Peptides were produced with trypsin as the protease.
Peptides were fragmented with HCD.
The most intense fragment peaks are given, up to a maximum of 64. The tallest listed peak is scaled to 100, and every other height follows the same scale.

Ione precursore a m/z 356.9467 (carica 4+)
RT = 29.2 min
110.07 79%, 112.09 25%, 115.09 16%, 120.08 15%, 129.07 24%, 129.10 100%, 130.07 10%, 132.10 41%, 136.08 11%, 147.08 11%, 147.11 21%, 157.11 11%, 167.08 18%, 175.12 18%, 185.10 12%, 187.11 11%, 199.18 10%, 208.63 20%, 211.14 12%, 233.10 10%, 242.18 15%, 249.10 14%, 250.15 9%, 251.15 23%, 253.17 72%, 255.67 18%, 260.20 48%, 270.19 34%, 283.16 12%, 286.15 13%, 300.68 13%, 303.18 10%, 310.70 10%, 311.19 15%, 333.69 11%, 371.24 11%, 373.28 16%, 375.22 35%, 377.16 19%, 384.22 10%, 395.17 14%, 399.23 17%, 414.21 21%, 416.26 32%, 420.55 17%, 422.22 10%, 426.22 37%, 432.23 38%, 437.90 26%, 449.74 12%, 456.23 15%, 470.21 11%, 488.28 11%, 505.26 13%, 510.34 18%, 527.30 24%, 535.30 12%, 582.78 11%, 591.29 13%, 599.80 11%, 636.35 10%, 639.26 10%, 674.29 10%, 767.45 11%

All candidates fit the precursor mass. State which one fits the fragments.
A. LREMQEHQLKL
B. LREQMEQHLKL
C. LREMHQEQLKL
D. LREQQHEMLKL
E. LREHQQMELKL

Option B. How many b and y ions match? 8 for A, 12 for B, 6 for C, 8 for D and 6 for E.

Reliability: 99%
Marked peaks: Imm-H at 110.07, b2-17 at 253.17, y2 at 260.20, y1 at 132.10, y6-18^2+ at 375.22, b2 at 270.19, y10^3+ at 437.90, Imm-R-17 at 112.09, b4 at 527.30, int(REQ) at 414.21, int(EQH-18) at 377.16, y4^2+ at 255.67, y4 at 510.34, b3 at 399.23, y3 at 373.28, y2-18 at 242.18, y5-17^2+ at 311.19, int(EQH) at 395.17, y8-17^2+ at 505.26, y7^2+ at 449.74, a3 at 371.24, y6 at 767.45, y6^2+ at 384.22